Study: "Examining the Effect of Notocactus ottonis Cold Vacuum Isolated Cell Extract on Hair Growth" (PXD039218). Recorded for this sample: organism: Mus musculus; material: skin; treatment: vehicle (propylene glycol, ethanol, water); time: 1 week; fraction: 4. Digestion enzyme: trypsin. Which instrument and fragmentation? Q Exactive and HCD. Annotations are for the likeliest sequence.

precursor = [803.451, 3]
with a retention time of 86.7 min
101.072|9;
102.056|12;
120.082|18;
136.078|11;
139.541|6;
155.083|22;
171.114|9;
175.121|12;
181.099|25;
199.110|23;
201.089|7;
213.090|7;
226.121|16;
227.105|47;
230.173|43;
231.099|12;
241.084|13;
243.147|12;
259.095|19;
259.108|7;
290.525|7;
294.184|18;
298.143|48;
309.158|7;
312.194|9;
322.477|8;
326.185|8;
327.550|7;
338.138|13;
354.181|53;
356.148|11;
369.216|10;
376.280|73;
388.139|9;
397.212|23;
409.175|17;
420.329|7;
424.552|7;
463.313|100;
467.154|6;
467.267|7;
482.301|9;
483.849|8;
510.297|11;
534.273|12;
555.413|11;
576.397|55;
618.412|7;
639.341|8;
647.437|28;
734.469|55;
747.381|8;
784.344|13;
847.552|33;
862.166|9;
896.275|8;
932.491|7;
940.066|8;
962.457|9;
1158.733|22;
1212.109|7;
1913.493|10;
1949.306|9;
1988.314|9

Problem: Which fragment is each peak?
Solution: 101.072 is immonium Q | 102.056 is a1 | 226.121 is int PGA | 230.173 is intact tag | 231.099 is a2 | 241.084 is b2-H2O | 259.095 is b2 | 294.184 is int PTL-H2O | 298.143 is int PEA | 312.194 is int PTL | 338.138 is int EEP-H2O | 354.181 is int PGAQ | 356.148 is int EEP | 376.280 is y1 | 388.139 is b3 | 397.212 is int PEAV | 463.313 is y2 | 510.297 is int PEAVL | 576.397 is y3 | 647.437 is y4 | 734.469 is y5 | 784.344 is b7 | 847.552 is y6 | 1158.733 is y9

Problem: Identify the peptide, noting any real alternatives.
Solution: EEEPEAVLPGAQPTLISAISK(+229.16) [almost certain]

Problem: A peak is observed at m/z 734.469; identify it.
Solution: The ion y5 gives the peak at m/z 734.469; it corresponds to the last 5 residues (SAISK), charge 1+.

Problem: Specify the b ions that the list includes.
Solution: b2, b3 and b7.